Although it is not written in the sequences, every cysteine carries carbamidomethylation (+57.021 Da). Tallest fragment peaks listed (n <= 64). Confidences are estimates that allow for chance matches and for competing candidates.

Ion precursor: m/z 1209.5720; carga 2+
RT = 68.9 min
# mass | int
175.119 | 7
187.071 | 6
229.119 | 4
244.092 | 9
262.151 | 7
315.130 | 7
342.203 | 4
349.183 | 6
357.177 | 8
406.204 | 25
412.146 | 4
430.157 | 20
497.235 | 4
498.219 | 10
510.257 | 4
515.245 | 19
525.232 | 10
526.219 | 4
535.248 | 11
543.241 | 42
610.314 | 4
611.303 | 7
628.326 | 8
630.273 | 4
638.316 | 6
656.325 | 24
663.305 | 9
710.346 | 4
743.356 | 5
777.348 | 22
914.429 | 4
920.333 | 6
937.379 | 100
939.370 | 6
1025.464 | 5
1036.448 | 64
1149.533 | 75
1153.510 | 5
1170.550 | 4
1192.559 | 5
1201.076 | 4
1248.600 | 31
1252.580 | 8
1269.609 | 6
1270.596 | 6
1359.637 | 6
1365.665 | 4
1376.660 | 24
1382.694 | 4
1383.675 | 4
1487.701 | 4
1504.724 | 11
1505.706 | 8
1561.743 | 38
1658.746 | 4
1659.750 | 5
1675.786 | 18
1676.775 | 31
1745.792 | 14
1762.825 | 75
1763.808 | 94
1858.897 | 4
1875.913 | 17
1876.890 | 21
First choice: GEQDLISNGQQVLVCNQEGSSR, probability 0.99
Mods: only the fixed ones
Molecular formula: C96H160N32O39S
Precursor error: +2.2 ppm
Share of listed intensity explained: 78%
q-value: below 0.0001
Species: Mus musculus
Precursor neutral mass: 2417.129 Da
Residues the ladder does not order: G1-E2
Fragment assignments:
y1 175.12
b2 187.07
int(DL) 229.12
int(QD) 244.09
y2 262.15
b3 315.13
int(DLI) 342.20
y3 349.18
int(QDL) 357.18
y4 406.20
b4-H2O 412.15
b4 430.16
a5 515.25
b5-H2O 525.23
b5-NH3 526.22
y5 535.25
b5 543.24
a6 628.33
b6-H2O 638.32
b6 656.33
y6 663.31
b7 743.36
y7 777.35
b9 914.43
y8 937.38
b10-NH3 1025.46
y9 1036.45
y10 1149.53
b11-NH3 1153.51
b11 1170.55
y11 1248.60
b12-NH3 1252.58
b12 1269.61
y12-NH3 1359.64
b13-NH3 1365.67
y12 1376.66
b13 1382.69
y13-NH3 1487.70
y13 1504.72
y14 1561.74
y15-NH3 1658.75
y15-NH3 M+1 1659.75
y15 1675.79
y16-NH3 1745.79
y16 1762.83
y17 1875.91

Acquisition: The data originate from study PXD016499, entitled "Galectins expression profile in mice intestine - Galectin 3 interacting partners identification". Sample origin: Mus musculus. Sample details: strain: C57BL/6; material: jejunum enterocytes. Cleaved with trypsin. Precursor fragmentation: HCD.